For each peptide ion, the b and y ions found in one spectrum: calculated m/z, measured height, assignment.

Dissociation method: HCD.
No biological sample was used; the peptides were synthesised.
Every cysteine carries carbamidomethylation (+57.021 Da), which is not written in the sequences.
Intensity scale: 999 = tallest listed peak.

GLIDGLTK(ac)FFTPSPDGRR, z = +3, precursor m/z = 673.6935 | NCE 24
(171.113 80) <b2>, (284.197 50) <b3>, (388.242 30) <y3>, (392.707 10) <y7^2>, (399.224 30) <b4>, (443.230 30) <y8^2>, (456.245 10) <b5>, (516.765 20) <y9^2>
(590.299 50) <y10^2>, (675.352 70) <y11^2>, (725.875 240) <y12^2>, (782.418 80) <y13^2>, (810.928 430) <y14^2>, (868.442 999) <y15^2>, (924.984 460) <y16^2>

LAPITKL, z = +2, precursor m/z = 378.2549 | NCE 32
(132.102 90) <y1>, (185.128 290) <b2>, (260.197 400) <y2>, (282.181 20) <b3>, (286.194 999) <y5^2>, (361.245 569) <y3>, (474.329 340) <y4>, (571.381 340) <y5>
(642.419 30) <y6>

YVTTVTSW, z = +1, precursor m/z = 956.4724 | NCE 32
(205.097 260) <y1>, (263.139 999) <b2>, (292.129 240) <y2>, (364.187 350) <b3>, (393.177 90) <y3>, (465.234 250) <b4>, (564.303 60) <b5>, (665.350 40) <b6>
(752.383 20) <b7>

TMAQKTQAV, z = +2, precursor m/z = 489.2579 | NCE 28
(118.086 100) <y1>, (189.123 100) <y2>, (233.095 470) <b2>, (304.133 100) <b3>, (395.200 80) <b7^2>, (430.718 50) <b8^2>, (438.734 100) <y8^2>, (546.325 220) <y5>
(661.334 50) <b6>, (674.383 200) <y6>, (745.420 999) <y7>, (789.392 70) <b7>, (860.429 100) <b8>

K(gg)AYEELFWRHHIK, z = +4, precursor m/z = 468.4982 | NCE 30
(147.113 210) <y1>, (199.132 20) <y3^2>, (260.197 180) <y2>, (314.182 480) <b2>, (379.554 30) <y8^3>, (397.256 110) <y3>, (438.751 140) <y6^2>, (477.246 330) <b3>
(512.285 579) <y7^2>, (519.937 50) <y11^3>, (534.315 60) <y4>, (568.827 490) <y8^2>, (606.288 150) <b4>, (633.349 759) <y9^2>, (690.416 80) <y5>, (697.870 999) <y10^2>
(735.331 80) <b5>, (779.402 250) <y11^2>, (814.920 70) <y12^2>, (876.495 80) <y6>, (1023.564 60) <y7>

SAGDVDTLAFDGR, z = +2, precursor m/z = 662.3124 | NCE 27
(159.076 300) <b2>, (175.119 10) <y1>, (216.098 100) <b3>, (232.140 230) <y2>, (331.125 430) <b4>, (347.167 140) <y3>, (430.193 170) <b5>, (494.236 270) <y4>
(545.220 70) <b6>, (565.273 599) <y5>, (583.278 40) <y11^2>, (618.796 10) <y12^2>, (646.268 50) <b7>, (678.357 310) <y6>, (759.352 50) <b8>, (779.405 390) <y7>
(830.389 30) <b9>, (894.432 999) <y8>, (993.500 310) <y9>, (1108.527 110) <y10>, (1165.548 330) <y11>

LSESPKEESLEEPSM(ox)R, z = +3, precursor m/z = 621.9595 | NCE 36
(175.119 134) <y1>, (201.123 244) <b2>, (253.623 341) <y4^2>, (322.154 37) <y2>, (330.166 37) <b3>, (409.186 158) <y3>, (417.198 37) <b4>, (506.239 999) <y4>
(635.282 366) <y5>, (675.814 12) <y11^2>, (724.340 134) <y12^2>, (764.324 329) <y6>, (767.856 37) <y13^2>, (771.388 122) <b7>, (875.894 61) <y15^2>, (877.408 49) <y7>
(900.431 268) <b8>, (964.440 61) <y8>, (987.463 329) <b9>, (1093.483 49) <y9>, (1100.547 73) <b10>, (1222.526 61) <y10>, (1229.590 37) <b11>

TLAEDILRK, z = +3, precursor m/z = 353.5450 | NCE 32
(215.139 90) <b2>, (265.195 90) <y4^2>, (303.214 170) <y2>, (322.708 90) <y5^2>, (387.229 80) <y6^2>, (416.298 569) <y3>, (422.748 150) <y7^2>, (529.382 440) <y4>
(644.409 999) <y5>, (773.452 360) <y6>, (844.489 260) <y7>